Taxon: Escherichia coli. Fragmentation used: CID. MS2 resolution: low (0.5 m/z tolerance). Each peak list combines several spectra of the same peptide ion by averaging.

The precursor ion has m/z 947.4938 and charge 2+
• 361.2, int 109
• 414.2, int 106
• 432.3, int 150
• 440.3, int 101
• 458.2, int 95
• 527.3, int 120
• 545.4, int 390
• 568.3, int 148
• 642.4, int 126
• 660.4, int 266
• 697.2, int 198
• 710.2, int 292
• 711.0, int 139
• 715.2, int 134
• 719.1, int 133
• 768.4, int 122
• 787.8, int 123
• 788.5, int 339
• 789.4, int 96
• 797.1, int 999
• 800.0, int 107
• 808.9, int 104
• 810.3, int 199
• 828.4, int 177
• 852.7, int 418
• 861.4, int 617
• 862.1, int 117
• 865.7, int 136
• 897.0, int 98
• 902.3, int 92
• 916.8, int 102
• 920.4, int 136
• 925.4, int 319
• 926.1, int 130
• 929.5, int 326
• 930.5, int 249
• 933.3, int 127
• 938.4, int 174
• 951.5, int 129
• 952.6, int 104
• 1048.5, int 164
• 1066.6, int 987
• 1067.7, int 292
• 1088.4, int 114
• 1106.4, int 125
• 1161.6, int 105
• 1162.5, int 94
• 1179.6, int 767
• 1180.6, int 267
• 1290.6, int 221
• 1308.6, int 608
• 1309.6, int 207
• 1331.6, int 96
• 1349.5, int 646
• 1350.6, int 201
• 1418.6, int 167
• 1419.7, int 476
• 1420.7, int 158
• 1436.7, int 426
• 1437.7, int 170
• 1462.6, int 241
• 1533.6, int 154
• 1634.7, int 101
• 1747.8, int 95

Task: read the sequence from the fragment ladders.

Neutral precursor mass: 1892.973 Da, from m/z 947.4938 at charge 2+.

For the y series, read from the C-terminus and start from water plus a proton (19.018):
y? 361.2: +342.2 = a gap that could be R + W
y? 432.3: +71.1 = A
y? 545.4: +113.1 = L/I
y? 660.4: +115.0 = D
y? 788.5: +128.1 = K/Q
y? 951.5: +163.0 = Y
y? 1066.6: +115.1 = D
y? 1179.6: +113.0 = L/I
y? 1308.6: +129.0 = E
y? 1436.7: +128.1 = K/Q
MH+ exceeds the last y ion by 457.3, corresponding to a gap of unknown composition

b ions, from the N-terminus, starting at a proton (1.007):
b? 458.2: +457.2 = a gap of unknown composition
b? 715.2: +257.0 = a gap that could be A + W, or E + K/Q, or R + T
b? 828.4: +113.2 = L/I
b? 1106.4: +278.0 = a gap that could be D + Y, or F + M, or M + M(+15.99)
b? 1349.5: +243.1 = a gap that could be D + K/Q, or E + N, or G + W, or R + S
b? 1462.6: +113.1 = L/I
b? 1533.6: +71.0 = A
b? 1634.7: +101.1 = T
b? 1747.8: +113.1 = L/I
Mass difference, last b ion to MH+ minus H2O: 128.2 = K/Q

What the steps support is (457.2 Da)(K/Q)ELDY(K/Q)DLATL(K/Q); they leave the rest open. I and L are not distinguished.

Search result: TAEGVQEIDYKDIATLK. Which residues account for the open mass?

TAEGV weighs 457.217, for the gap of 457.2.
Total: 1892.973 Da calculated, 1892.973 Da from the precursor.

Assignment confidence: almost certain
Peak identities: y3 at 361.2; y4 at 432.3; y5 at 545.4; y6 at 660.4; y7 at 788.5; y8 at 951.5; y9 at 1066.6; y10 at 1179.6; y11 at 1308.6; y12 at 1436.7; y12++ at 719.1; y13++ at 768.4; y14++ at 797.1; y15++ at 861.4; y16++ at 897.0; b5 at 458.2; b7 at 715.2; b8 at 828.4; b10 at 1106.4; b12 at 1349.5; b13 at 1462.6; b14 at 1533.6; b15 at 1634.7; b16 at 1747.8; y4-H2O at 414.2; y5-H2O at 527.3; y6-H2O at 642.4; y9-H2O at 1048.5; y10-H2O at 1161.6; y12-NH3 at 1419.7; b5-H2O at 440.3; b6-H2O at 568.3; b7-H2O at 697.2; b8-H2O at 810.3; b9-H2O at 925.4; b10-H2O at 1088.4; b12-H2O at 1331.6; precursor-H2O++ at 938.4; y7 13C at 789.4; y9 13C at 1067.7; y10-H2O 13C at 1162.5; y10 13C at 1180.6; y11 13C at 1309.6; b12 13C at 1350.6; y12-NH3 13C at 1420.7; y12 13C at 1437.7